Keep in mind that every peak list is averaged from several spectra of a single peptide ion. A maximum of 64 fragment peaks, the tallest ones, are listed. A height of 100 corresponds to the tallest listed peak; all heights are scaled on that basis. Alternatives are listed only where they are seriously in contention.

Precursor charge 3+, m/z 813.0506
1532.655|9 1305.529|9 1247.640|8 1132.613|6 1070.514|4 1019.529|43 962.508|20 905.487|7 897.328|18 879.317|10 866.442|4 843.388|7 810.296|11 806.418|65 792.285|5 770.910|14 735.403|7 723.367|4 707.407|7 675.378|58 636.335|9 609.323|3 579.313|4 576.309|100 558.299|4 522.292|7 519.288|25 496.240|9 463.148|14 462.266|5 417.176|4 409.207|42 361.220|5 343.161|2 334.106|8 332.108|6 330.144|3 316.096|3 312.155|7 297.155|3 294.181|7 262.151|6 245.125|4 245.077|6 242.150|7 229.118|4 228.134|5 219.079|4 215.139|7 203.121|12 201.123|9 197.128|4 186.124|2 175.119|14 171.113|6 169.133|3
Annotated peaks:
- y1+ +R, 175.119
- y2+ +S, 262.151
- y3+ +V, 361.220
- y4+ +T, 462.266
- y5+ +G, 519.288
- y6+ +G, 576.309
- y7+ +V, 675.378
- y8+ +M, 806.418
- y9+ +V, 905.487
- y10+ +G, 962.508
- y11+ +G, 1019.529
- y12+ +I, 1132.613
- y13+ +D, 1247.640
- y16++ +PPV, 770.910
- b2+ +MS, 219.079
- b3+ +D, 334.106
- b4+ +E, 463.148
- b7+ +PSY, 810.296
- b8+ +S, 897.328
- b12+, 1305.529
- b15+ +IGG, 1532.655
- y2-NH3+, 245.125
- y6-H2O+, 558.299
- b3-H2O+, 316.096
- b7-H2O+, 792.285
- b8-H2O+, 879.317
- internal PV-CO, 169.133
- internal IG, 171.113
- internal PV, 197.128
- internal TV, 201.123
- internal IGG, 228.134
- internal DI, 229.118
- internal DE, 245.077
- internal PPV, 294.181
- internal PVD, 312.155
- internal SDE, 332.108
- internal DIGG, 343.161
- internal PPVD, 409.207
- internal PPVDI, 522.292
- internal PPVDIG, 579.313
Suggested sequence: MSDEPSYSPPVDIGGVMVGGTVSR
Conf.: near certain, 99%
Alternative assignments: -
Calculated mass: 2436.1301 Da; Intensity explained: 86%; Bond coverage: 18 of 23; Protein: NADPH-dependent curcumin reductase (curA, P76113); Protein positions: 58-81; Taxon: Escherichia coli; Order not shown by the fragments: M1-S2, P5-Y7, P9-V11

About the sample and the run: The sample originates from Escherichia coli. The spectra were recorded with HCD fragmentation.